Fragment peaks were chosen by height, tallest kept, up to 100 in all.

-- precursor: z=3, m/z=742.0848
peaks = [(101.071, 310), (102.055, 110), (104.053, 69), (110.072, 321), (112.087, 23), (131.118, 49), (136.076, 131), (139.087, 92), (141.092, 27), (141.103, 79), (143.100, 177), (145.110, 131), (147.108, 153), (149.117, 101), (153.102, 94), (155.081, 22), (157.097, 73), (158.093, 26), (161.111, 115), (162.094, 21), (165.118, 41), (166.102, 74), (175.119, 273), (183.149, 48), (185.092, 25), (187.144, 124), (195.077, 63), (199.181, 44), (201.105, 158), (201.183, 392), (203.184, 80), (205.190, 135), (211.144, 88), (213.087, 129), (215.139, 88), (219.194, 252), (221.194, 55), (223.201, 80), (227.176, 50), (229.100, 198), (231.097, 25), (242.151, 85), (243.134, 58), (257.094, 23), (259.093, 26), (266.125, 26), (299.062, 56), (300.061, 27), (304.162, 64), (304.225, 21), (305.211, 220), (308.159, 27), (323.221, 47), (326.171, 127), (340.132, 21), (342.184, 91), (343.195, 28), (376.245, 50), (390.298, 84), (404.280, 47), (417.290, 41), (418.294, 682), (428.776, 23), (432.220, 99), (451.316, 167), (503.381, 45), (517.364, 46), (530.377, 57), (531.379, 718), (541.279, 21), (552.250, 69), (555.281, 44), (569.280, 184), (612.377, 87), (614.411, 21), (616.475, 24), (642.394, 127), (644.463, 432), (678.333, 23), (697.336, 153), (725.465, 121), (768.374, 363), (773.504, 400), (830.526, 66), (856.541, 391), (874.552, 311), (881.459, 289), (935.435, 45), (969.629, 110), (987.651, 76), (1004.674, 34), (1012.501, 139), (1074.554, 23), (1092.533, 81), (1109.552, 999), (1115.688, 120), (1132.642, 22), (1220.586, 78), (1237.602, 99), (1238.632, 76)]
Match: [iTRAQ8plex]-ILIETLQPMIAQHQER (99%)
Molecular formula: C91[13C]7H166N27[15N]O28S | Precursor error: -1.2 ppm | Explained intensity: 68% | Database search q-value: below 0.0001 | Species: Acanthochromis polyacanthus
Assignments: 101.071: immonium Q, 102.055: immonium E, 104.053: immonium M, 110.072: immonium H, 112.087: immonium R-NH3, 158.093: y1-NH3+, 175.119: y1+, 187.144: int(TL-CO), 199.181: int(LI-CO), 201.105: int(PM-CO), 213.087: int(ET-H2O), 215.139: int(TL), 227.176: int(LI), 229.100: int(PM), 231.097: int(ET), 242.151: int(LQ), 243.134: int(IE), 266.125: int(QH), 304.162: y2+, 305.211: intact tag, 342.184: int(PMI), 343.195: int(TLQ), 390.298: a1+, 418.294: b1+, 432.220: y3+, 503.381: a2+, 531.379: b2+, 541.279: int(PMIAQ), 552.250: y4-NH3+, 555.281: y9++, 569.280: y4+, 616.475: a3+, 644.463: b3+, 697.336: y5+, 768.374: y6+, 773.504: b4+, 856.541: b5-H2O+, 874.552: b5+, 881.459: y7+, 969.629: b6-H2O+, 987.651: b6+, 1012.501: y8+, 1092.533: y9-NH3+, 1109.552: y9+, 1115.688: b7+, 1220.586: y10-NH3+, 1237.602: y10+

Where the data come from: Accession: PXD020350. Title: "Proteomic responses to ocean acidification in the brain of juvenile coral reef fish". This one is from Acanthochromis polyacanthus. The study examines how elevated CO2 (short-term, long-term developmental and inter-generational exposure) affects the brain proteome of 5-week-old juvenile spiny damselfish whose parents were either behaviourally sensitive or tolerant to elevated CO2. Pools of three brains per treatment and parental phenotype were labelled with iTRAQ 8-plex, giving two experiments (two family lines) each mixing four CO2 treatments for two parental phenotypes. Sample conditions: material: whole brain; time: juvenile, 5 weeks old; extract: protein, tryptic peptides, SCX fractionated; mixed channels: control and elevated CO2 (short-term, long-term, inter-generational) for sensitive and tolerant parental phenotypes. Enzyme: trypsin. MS/MS acquired on Q Exactive HF.